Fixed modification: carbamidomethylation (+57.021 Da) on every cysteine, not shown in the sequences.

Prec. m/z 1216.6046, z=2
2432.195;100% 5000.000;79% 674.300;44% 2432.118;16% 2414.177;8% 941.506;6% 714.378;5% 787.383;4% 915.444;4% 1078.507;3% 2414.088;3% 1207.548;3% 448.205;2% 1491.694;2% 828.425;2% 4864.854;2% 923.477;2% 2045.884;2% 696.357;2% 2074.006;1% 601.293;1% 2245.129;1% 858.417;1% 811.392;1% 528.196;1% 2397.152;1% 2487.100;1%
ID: TSGINQINLGNIEYGAIPEGDEK
Match confidence: 99%
Other contenders: -
Modifications: none | Molecular formula: C104H166N28O39 | Monoisotopic mass: 2431.1867 Da | Intensity explained: 61% | Residues whose order the peaks leave open: T1-I4, N5-Q6, G10-I12, P18-E19, G20-K23
Ion assignments:
2432.195;100%(p+) 5000.000;79%(?) 674.300;44%(y6+) 2432.118;16%(?) 2414.177;8%(?) 941.506;6%(b9+) 714.378;5%(b7+) 787.383;4%(y7+) 915.444;4%(y9+) 1078.507;3%(y10+) 2414.088;3%(?) 1207.548;3%(y11+) 448.205;2%(y4+) 1491.694;2%(y14+) 828.425;2%(b8+) 4864.854;2%(?) 923.477;2%(?) 2045.884;2%(?) 696.357;2%(?) 2074.006;1%(y19+) 601.293;1%(b6+) 2245.129;1%(?) 858.417;1%(y8+) 811.392;1%(b8-NH3+) 528.196;1%(int PEGDE) 2397.152;1%(?) 2487.100;1%(?)

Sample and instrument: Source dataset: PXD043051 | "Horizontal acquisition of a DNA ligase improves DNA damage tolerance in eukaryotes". Organism: Adineta vaga. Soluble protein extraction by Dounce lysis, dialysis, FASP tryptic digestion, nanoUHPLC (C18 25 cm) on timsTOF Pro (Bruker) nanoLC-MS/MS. The sample: material: whole animal soluble protein extract. The protease here was trypsin. Note that the instrument was timsTOF Pro.